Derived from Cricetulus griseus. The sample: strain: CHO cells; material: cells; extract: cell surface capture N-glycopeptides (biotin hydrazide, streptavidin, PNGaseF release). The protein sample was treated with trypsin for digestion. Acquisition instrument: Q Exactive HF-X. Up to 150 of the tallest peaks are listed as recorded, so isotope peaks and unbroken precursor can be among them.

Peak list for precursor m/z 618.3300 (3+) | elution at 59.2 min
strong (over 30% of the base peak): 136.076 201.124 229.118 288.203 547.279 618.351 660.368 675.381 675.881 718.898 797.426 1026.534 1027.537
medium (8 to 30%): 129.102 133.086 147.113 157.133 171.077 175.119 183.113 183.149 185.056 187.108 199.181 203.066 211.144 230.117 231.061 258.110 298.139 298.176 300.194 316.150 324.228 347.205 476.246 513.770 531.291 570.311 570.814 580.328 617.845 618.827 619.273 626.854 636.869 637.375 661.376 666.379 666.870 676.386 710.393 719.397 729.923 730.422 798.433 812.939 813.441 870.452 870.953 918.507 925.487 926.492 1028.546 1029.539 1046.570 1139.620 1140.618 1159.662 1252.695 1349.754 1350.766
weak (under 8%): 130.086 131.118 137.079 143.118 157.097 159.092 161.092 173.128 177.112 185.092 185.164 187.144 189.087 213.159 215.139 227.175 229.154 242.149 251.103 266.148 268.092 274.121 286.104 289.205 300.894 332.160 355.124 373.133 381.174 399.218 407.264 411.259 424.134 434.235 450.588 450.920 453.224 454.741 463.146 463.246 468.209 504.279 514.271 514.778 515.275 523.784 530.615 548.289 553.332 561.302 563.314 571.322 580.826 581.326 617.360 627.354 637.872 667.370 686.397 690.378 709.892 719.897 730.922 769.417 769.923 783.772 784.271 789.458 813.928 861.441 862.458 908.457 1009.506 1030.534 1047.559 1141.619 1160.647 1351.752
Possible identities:
  LN(+0.98)STSPLLTQHLAEATR | firm
Modifications: deamidation on N2
Theoretical neutral mass: 1851.9690 Da
Share of listed intensity explained: 62%
Cleavages seen: 15 of 16
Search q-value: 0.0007
Protein: P-type phospholipid transporter (Abca1, G3GTZ6)
Protein's organism: Cricetulus griseus
Precursor neutral mass: 1851.968 Da
Stretches of unproven order: A15-T16
Fragment matches:
y1	175.119
y3	347.205
y4	476.246
y5	547.279
y6	660.368
y7	797.426
y7^2	399.218
y8	925.487
y8^2	463.246
y9	1026.534
y9^2	513.770
y10	1139.620
y10^2	570.311
y11	1252.695
y11^2	626.854
y12	1349.754
y12^2	675.381
y13^2	718.898
y14^2	769.417
y15^2	812.939
y16^2	870.452
b2	229.118
b3	316.150
y4-17^2	230.117
y8-17	908.457
y9-17	1009.506
y10-18^2	561.302
y12-18^2	666.379
y12-17^2	666.870
y13-18^2	709.892
y16-18^2	861.441
b3-18	298.139
a2	201.124
internal SP-28	157.097
internal ST-28	161.092
internal ST-18	171.077
internal PL-28	183.149
internal N(+0.98)S-18	185.056
internal SP	185.092
internal LT-28	187.144
internal ST	189.087
internal LL-28	199.181
internal N(+0.98)S	203.066
internal PL	211.144
internal LT	215.139
internal LL	227.175
internal SPL	298.176
internal PLL	324.228
internal SPLL	411.259
internal PLLTQ	553.332
y9^2+i	514.271
y9^2+2i	514.778
y9^2+3i	515.275
y10^2+i	570.814
y11^2+i	627.354
y6+i	661.376
y12-17^2+i	667.370
y12^2+i	675.881
y12^2+2i	676.386
y13-18^2+i	710.393
y13^2+i	719.397
y13^2+2i	719.897
y14^2+i	769.923
y7+i	798.433
y15^2+i	813.441
y16^2+i	870.953
y8+i	926.492
y9+i	1027.537
y9+2i	1028.546
y10+i	1140.618
y10+2i	1141.619
y12+i	1350.766